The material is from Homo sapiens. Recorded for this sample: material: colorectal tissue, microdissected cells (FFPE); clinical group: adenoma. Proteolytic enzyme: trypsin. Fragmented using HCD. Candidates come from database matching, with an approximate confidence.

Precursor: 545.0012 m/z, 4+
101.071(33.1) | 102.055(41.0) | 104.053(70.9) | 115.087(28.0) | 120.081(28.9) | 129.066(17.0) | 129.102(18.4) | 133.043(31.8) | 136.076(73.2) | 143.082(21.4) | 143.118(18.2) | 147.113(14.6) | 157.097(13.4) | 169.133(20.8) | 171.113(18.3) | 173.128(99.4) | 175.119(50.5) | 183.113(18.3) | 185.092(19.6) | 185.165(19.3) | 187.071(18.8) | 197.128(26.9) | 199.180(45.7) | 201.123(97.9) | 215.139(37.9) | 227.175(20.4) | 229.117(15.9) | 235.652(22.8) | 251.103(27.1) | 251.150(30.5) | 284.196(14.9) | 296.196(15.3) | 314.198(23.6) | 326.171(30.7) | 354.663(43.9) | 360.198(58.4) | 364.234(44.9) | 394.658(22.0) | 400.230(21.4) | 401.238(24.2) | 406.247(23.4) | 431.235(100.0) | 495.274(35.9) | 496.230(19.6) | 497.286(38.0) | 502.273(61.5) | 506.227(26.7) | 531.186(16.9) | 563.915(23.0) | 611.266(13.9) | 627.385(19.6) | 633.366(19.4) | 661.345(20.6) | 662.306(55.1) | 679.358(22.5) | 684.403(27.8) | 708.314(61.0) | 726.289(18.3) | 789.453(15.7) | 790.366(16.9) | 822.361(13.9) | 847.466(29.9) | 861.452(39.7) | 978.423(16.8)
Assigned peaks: 175.119 (y1 +R) | 360.198 (y3 +GQ) | 431.235 (y4 +A) | 502.273 (y5 +A) | 662.306 (y6 +C(+57.02)) | 790.366 (y7 +Q) | 978.423 (y9 +GM) | 726.289 (y13^2+) | 201.123 (b2 +TV) | 401.238 (b4 +LS) | 183.113 (b2-H2O) | 296.196 (b3-H2O) | 173.128 (a2) | 326.171 (internal-PVE) | 531.186 (internal-PSC(+57.02)EG) | 101.071 (immonium Q) | 102.055 (immonium E) | 104.053 (immonium M) | 133.043 (immonium C(cam))
First choice: TVLSPVEPSC(+57.02)EGMQC(+57.02)AAGQR (confidence 99%)
Modifications: carbamidomethylation on C10 and carbamidomethylation on C15; Formula: C87H145N27O32S3; Mass error: +2.1 ppm; Share of listed intensity explained: 42%; Organism: Homo sapiens; Observed mass: 2175.976 Da